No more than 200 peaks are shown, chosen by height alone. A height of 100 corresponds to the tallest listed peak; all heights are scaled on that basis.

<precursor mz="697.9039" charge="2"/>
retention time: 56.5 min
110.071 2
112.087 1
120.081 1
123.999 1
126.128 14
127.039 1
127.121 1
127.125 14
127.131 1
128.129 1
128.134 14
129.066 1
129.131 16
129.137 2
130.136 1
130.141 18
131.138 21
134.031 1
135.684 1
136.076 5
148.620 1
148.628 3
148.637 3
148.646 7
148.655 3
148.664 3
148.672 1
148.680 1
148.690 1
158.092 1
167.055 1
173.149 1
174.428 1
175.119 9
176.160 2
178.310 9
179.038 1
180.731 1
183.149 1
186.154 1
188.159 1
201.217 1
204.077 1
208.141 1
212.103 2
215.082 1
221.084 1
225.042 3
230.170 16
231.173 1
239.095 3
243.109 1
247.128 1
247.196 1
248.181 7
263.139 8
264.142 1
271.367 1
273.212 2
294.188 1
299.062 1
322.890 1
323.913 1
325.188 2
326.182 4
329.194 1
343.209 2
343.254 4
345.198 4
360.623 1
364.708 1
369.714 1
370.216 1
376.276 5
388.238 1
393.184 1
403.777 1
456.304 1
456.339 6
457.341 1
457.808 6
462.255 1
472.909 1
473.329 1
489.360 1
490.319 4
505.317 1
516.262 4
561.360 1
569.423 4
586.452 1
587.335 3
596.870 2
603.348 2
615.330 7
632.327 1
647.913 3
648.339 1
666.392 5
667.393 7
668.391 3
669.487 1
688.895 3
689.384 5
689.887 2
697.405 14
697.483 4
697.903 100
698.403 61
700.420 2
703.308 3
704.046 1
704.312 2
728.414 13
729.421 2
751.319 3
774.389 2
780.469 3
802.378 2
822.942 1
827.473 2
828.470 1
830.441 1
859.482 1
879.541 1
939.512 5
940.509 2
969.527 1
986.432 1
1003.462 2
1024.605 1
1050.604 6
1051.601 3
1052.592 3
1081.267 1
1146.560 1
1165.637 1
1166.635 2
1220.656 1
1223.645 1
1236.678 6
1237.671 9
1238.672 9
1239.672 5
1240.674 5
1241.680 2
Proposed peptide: [TMT6plex]-DGNVLPNLPAR
Est. probability: 0.99
PTMs: a TMT 6/10/11-plex tag on the N-terminus
Formula: C58[13C]4H104N17[15N]O18
Theoretical neutral mass: 1393.7881 Da
Mass error: +3.7 ppm
Share of listed intensity explained: 61%
Bonds covered: 7 of 10
Order not shown by the fragments: G2-N3, P6-N7, P9-A10
Explained peaks: [(697.90, "parent++"), (698.40, "parent++ isotope"), (131.14, "reporter ion"), (130.14, "reporter ion"), (129.13, "reporter ion"), (230.17, "intact tag"), (127.13, "reporter ion"), (126.13, "reporter ion"), (128.13, "reporter ion"), (728.41, "b(5)"), (175.12, "y(1)"), (667.39, "y(6)"), (615.33, "b(4)"), (1050.60, "y(10)"), (689.38, "parent-NH3++"), (939.51, "b(7)"), (326.18, "y(3)-NH3"), (345.20, "b(1)"), (516.26, "b(3)"), (780.47, "y(7)"), (1051.60, "y(10) isotope"), (668.39, "y(6) isotope"), (688.90, "parent-H2O++"), (587.34, "a(4)"), (343.21, "y(3)"), (729.42, "b(5) isotope"), (940.51, "b(7) isotope"), (700.42, "a(5)"), (129.14, "reporter ion"), (689.89, "parent-NH3++ isotope"), (325.19, "internal LPN"), (231.17, "intact tag isotope"), (127.13, "reporter ion"), (130.14, "reporter ion"), (879.54, "y(8)"), (158.09, "y(1)-NH3"), (127.12, "reporter ion"), (112.09, "immonium R-NH3"), (128.13, "reporter ion")]

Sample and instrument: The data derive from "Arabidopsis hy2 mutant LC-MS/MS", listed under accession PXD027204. The sample was sourced from Arabidopsis thaliana. Sample conditions: strain: Col-4; material: seedlings; genotype: wild type; medium: half-strength Murashige and Skoog, 1% sucrose, agar; fraction: 5. Peptides were generated by digestion with trypsin. How were the spectra acquired? On Orbitrap Fusion Lumos, using HCD.